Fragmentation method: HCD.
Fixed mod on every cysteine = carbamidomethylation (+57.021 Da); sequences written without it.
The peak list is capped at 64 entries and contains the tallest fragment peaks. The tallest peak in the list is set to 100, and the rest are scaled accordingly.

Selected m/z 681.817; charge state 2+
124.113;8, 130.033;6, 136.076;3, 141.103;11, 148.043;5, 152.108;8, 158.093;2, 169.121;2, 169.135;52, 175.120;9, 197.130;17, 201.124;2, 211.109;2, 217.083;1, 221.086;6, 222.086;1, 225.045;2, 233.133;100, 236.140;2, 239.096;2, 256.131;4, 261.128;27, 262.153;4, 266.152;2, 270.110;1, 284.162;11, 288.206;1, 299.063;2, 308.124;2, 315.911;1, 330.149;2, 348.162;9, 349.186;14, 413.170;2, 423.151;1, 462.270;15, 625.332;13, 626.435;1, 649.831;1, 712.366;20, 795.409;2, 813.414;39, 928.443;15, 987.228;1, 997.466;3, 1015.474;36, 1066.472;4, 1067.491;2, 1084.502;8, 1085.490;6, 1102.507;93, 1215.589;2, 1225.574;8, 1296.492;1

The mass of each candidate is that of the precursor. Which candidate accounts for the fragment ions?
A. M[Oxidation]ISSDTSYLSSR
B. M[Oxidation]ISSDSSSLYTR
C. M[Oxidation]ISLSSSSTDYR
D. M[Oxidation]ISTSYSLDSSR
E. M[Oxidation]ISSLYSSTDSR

Choose A, M[Oxidation]ISSDTSYLSSR.

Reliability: high, 99%
Fragment assignments: 175.120 (y1), 262.153 (y2), 349.186 (y3), 462.270 (y4), 625.332 (y5), 712.366 (y6), 813.414 (y7), 928.443 (y8), 1015.474 (y9), 1102.507 (y10), 1215.589 (y11), 261.128 (b2), 348.162 (b3), 158.093 (y1-NH3), 795.409 (y7-H2O), 997.466 (y9-H2O), 1084.502 (y10-H2O), 1085.490 (y10-NH3), 197.130 (b2-CH4SO), 284.162 (b3-CH4SO), 330.149 (b3-H2O), 233.133 (a2), 201.124 (internal-IS), 217.083 (internal-DT), 136.076 (Y immonium)